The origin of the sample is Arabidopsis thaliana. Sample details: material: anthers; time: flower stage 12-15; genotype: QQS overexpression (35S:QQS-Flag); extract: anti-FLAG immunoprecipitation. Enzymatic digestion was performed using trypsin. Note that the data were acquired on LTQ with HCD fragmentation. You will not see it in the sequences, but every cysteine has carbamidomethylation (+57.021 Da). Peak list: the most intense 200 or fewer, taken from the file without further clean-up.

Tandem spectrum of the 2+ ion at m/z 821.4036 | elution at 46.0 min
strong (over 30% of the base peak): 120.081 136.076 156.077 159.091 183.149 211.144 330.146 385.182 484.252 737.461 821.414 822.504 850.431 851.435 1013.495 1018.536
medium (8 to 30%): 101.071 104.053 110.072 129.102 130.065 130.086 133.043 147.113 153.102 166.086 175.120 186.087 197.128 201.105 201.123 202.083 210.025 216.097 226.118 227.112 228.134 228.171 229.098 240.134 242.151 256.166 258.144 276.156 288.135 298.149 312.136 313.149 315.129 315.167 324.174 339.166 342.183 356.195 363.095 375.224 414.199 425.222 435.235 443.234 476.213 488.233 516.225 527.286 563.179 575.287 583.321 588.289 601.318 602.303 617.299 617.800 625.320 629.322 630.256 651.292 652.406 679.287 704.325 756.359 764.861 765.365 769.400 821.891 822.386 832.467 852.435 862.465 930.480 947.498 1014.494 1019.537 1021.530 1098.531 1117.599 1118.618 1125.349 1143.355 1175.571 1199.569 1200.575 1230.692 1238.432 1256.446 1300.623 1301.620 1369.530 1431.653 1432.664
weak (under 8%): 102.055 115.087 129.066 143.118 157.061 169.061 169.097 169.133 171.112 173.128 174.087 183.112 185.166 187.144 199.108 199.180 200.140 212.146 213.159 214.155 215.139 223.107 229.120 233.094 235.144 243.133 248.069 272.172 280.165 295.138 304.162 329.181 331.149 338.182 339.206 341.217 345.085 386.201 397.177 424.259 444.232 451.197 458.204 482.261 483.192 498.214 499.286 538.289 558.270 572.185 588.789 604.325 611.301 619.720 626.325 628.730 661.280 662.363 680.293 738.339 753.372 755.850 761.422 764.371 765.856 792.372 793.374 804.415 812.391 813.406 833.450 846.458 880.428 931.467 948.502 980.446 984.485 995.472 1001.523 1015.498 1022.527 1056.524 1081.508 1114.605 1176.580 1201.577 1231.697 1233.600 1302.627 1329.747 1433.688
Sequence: LPMTWYPQSYVEK, probability 0.99
Modified residues: none | Chemical formula: C78H112N16O21S | Calculated monoisotopic mass: 1640.7909 Da | Intensity explained: 37% | Neutral mass: 1640.793 Da | Order not fixed by the main ion series: none
Interpreted peaks: y7 850.431, b2 211.144, y7 isotope 851.435, y8 1013.495, immonium Y 136.076, a2 183.149, internal PMT 330.146, immonium W 159.091, y1 147.113, y1-H2O 129.102, y10 1300.623, y8 isotope 1014.494, internal PMT-H2O 312.136, y9 1199.569, immonium M 104.053, y10 isotope 1301.620, internal PMTW 516.225, y2 276.156, y12++ isotope 765.365, b4 443.234, y2-H2O 258.144, immonium Q 101.071, y9 isotope 1200.575, y5 625.320, y1-NH3 130.086, y11 1431.653, b4-H2O 425.222, internal PQSYV 575.287, y3 375.224, y11 isotope 1432.664, b3-H2O 324.174, internal PQS 313.149, y12++ 764.861, y7 2nd isotope 852.435, internal YPQS 476.213, internal PMTWY 679.287, internal PQSYVE 704.325, b3 342.183, y8 2nd isotope 1015.498, immonium E 102.055, y4 538.289, internal PMTWY isotope 680.293, y10 2nd isotope 1302.627, y12-H2O++ 755.850, b6 792.372, b5-H2O 611.301, b2 isotope 212.146, precursor-H2O++ 812.391, b6 isotope 793.374, internal PQS-H2O 295.138, y6 753.372, y5 isotope 626.325, internal TWY 451.197, y9 2nd isotope 1201.577, internal PMT isotope 331.149